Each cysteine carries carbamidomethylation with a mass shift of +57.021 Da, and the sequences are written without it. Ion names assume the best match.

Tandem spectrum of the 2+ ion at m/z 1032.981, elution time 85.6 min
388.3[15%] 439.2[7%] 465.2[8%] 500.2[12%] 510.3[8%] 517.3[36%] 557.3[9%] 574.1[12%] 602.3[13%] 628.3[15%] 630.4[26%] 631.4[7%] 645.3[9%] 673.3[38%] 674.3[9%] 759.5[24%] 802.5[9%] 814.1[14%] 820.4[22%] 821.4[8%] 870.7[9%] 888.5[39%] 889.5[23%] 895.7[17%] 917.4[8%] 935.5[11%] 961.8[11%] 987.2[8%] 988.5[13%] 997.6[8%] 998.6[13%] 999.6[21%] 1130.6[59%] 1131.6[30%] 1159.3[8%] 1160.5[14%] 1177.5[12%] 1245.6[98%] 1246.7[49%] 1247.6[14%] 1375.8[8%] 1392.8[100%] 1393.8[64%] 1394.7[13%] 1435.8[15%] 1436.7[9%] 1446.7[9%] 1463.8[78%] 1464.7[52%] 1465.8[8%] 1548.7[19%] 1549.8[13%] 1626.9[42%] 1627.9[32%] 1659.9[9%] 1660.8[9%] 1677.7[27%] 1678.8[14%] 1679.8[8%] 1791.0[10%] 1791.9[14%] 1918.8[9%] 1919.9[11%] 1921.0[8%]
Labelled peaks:
388.3 y3
517.3 y4
630.4 y5
759.5 y6
888.5 y7
1130.6 y9
1245.6 y10
1392.8 y11
1463.8 y12
1626.9 y13
814.1 y13^2+
895.7 y14^2+
439.2 b4
602.3 b5
673.3 b6
820.4 b7
935.5 b8
1177.5 b10
1548.7 b13
1677.7 b14
1918.8 b16
998.6 y8-H2O
999.6 y8-NH3
1446.7 y12-NH3
802.5 b7-H2O
917.4 b8-H2O
1160.5 b10-NH3
645.3 a6
631.4 y5 M+1
674.3 b6 M+1
821.4 b7 M+1
889.5 y7 M+1
1131.6 y9 M+1
1246.7 y10 M+1
1393.8 y11 M+1
1464.7 y12 M+1
1549.8 b13 M+1
1627.9 y13 M+1
1678.8 b14 M+1
1919.9 b16 M+1
Best candidate: GFAYYAFDNQEELELQK
Estimated probability: 99%
Molecular formula: C95H133N21O31
Theoretical neutral mass: 2063.9476 Da
Intensity explained: 82%
Bond coverage: 12 of 16
Protein: Glutamate--tRNA ligase (gltX, Q601G1)
Location: 101-117
Order taken from the database: G1-A3, N9-Q10, L15-Q16

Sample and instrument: The study covers Mesomycoplasma hyopneumoniae 232 and Mycoplasma feriruminatoris. Experimental condition: strain: 232; material: cells; medium: Hayflick medium without glucose with 0.5% sodium pyruvate; time: 48 h growth. The proteins underwent trypsin digestion. The instrument in this experiment was LTQ Orbitrap Velos; ions were fragmented by CID. Fragment m/z values are accurate only to about 0.5.